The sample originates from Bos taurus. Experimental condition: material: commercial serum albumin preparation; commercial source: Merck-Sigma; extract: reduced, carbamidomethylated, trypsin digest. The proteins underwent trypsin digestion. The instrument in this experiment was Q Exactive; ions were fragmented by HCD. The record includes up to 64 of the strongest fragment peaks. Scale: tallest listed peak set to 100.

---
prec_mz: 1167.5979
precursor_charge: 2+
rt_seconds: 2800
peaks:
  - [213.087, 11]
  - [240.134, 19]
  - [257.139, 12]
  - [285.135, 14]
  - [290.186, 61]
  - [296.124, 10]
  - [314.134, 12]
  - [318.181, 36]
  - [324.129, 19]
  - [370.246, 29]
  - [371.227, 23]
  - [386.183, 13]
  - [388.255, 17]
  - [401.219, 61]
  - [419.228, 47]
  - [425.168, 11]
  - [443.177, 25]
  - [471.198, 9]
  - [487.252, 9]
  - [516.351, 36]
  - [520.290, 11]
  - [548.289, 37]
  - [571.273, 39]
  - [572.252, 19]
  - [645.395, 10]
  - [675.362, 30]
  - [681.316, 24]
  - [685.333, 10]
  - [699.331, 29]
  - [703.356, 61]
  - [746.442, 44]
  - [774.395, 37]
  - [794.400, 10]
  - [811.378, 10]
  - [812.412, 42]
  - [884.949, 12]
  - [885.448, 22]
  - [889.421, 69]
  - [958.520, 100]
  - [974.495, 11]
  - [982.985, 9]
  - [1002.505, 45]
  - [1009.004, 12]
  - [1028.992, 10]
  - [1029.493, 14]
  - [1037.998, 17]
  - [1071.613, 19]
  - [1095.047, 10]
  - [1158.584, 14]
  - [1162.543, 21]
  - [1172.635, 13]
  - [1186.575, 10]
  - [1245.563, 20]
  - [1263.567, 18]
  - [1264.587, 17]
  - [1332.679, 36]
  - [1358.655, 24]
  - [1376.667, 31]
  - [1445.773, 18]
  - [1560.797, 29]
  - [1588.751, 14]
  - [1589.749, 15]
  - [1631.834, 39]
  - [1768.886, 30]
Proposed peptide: (cam)-LFTFHADIC(cam)TLPDTEKQIK - likely
Neutral mass: 2333.181 Da
Peak identities:
958.520,y8
889.421,b7
290.186,a2
703.356,b5
401.219,b3-H2O
419.228,b3
1002.505,b8
746.442,y6
571.273,internal PDTEK
1631.834,y14
774.395,b6
548.289,b4-H2O
318.181,b2
1332.679,y11
516.351,y4
1376.667,b11
1768.886,y15
675.362,a5
370.246,y3-H2O
1560.797,y13
699.331,internal PDTEKQ
443.177,internal PDTE
1358.655,b11-H2O
371.227,y3-NH3
885.448,y15^2+i
1162.543,b9
1245.563,b10-H2O
324.129,internal HAD
1071.613,y9
1445.773,y12
1037.998,b17^2
388.255,y3
1589.749,b13+i
285.135,internal FH
1588.751,b13
1029.493,b17-NH3^2
1158.584,parent-H2O^2
386.183,internal TFH
1009.004,y17^2
884.949,y15^2
314.134,internal PDT
257.139,internal FH-CO
213.087,internal PD
296.124,internal PDT-H2O
1028.992,b17-H2O^2
645.395,y5
471.198,internal FHAD
487.252,internal TEKQ